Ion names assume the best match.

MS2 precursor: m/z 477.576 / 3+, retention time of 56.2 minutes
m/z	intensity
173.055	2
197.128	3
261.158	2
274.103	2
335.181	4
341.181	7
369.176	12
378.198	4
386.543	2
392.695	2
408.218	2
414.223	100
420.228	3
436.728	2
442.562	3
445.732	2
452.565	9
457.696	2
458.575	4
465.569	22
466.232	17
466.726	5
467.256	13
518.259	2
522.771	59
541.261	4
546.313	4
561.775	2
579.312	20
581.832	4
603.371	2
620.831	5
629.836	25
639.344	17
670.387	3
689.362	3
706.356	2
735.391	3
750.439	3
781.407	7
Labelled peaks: 378.198 (y4), 541.261 (y5), 335.181 (y6++), 392.695 (y7++), 466.232 (y8++), 522.771 (y9++), 579.312 (y10++), 386.543 (y10+++), 629.836 (y11++), 420.228 (y11+++), 173.055 (b2), 274.103 (b3), 445.732 (b8++), 620.831 (y11-H2O++), 369.176 (b4-H2O), 436.728 (b8-H2O++), 518.259 (b9-H2O++), 561.775 (b10-H2O++), 261.158 (internal LF)
Peptide: GDTILFDKYSGSK
Confidence: secure, 99%
Modifications: none; Elemental formula: C64H99N15O22; Calculated monoisotopic mass: 1429.7089 Da; Share of listed intensity explained: 44%; Cleavages seen: 8 of 12; Neutral mass: 1429.706 Da; Order not fixed by the main ion series: G1-D2, S10-K13

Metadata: The enzyme used for digestion was trypsin. Setup: LTQ Orbitrap Velos, CID.